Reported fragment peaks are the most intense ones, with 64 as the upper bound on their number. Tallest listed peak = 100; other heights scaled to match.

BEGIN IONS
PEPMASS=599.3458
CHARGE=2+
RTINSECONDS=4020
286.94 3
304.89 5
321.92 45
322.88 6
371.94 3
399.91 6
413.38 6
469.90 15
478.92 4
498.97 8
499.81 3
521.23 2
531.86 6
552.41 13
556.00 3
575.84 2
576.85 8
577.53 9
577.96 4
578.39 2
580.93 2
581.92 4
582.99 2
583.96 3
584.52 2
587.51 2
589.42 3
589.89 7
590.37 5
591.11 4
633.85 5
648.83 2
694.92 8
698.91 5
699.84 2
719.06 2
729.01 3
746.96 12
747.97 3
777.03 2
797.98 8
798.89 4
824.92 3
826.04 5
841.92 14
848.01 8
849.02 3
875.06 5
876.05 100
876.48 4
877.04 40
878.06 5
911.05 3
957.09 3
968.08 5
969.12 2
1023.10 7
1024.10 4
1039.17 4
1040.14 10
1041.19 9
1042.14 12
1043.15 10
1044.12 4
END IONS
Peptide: [+229.1629]-GIVTFQ[+0.9840]FR, strong
Modified residues: a TMT 6/10/11-plex tag on the N-terminus and deamidation on Q6
Molecular formula: C54[13C]4H89N12[15N]O14
Error: +1.2 ppm
Explained intensity: 41%
From protein: Alpha-1,3-mannosyl-glycoprotein 2-beta-N-acetylglucosaminyltransferase (MGAT1, P26572)
Residues: 418-425
Protein's organism: Homo sapiens
Order taken from the database: T4-Q6
Marked peaks: {"286.94": "b1+", "304.89": "y2-NH3+", "321.92": "y2+", "371.94": "a2+", "399.91": "b2+", "498.97": "b3+", "499.81": "b3+ 13C", "580.93": "y4-NH3+", "698.91": "y5+", "699.84": "y5+ 13C", "729.01": "b5-H2O+", "797.98": "y6+", "798.89": "y6+ 13C", "876.05": "b6+", "1023.10": "b7+", "1024.10": "b7+ 13C"}

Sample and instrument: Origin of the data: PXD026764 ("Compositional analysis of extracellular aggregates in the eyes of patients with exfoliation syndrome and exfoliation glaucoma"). Species sampled: Homo sapiens. The sample: material: lens capsule; fraction: 29% acetonitrile elution step. The proteins had been digested by trypsin. Setup: Orbitrap Fusion, CID. Fragment m/z values are accurate only to about 0.5.